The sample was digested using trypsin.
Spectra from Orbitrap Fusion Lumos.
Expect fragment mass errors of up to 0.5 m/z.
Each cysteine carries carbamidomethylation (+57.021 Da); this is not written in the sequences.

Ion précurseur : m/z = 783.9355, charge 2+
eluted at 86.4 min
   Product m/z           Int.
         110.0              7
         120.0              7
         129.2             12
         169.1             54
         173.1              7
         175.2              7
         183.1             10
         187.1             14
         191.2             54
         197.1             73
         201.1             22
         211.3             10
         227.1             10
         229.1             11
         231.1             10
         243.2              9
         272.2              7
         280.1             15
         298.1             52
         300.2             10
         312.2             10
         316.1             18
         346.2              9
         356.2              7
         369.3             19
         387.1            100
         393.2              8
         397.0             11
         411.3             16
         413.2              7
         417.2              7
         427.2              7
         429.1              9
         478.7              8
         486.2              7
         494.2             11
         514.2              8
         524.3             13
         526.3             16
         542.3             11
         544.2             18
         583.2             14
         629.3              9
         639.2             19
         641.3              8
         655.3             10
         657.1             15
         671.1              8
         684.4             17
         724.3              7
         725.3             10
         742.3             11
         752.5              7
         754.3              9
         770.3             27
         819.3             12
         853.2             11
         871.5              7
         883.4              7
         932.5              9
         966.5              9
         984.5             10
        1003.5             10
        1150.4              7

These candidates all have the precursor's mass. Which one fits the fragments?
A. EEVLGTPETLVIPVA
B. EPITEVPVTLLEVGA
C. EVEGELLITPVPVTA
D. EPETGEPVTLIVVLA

C, that is, EVEGELLITPVPVTA. Matches (b and y ions) = 1 for A, 2 for B, 11 for C and 3 for D.

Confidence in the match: secure, 99%
Peaks accounted for: 191.2: y2, 387.1: y4, 486.2: y5, 583.2: y6, 684.4: y7, 229.1: b2, 544.2: b5, 657.1: b6, 770.3: b7, 883.4: b8, 984.5: b9, 173.1: y2-H2O, 272.2: y3-H2O, 369.3: y4-H2O, 526.3: b5-H2O, 639.2: b6-H2O, 752.5: b7-H2O, 966.5: b9-H2O, 201.1: a2, 629.3: a6, 742.3: a7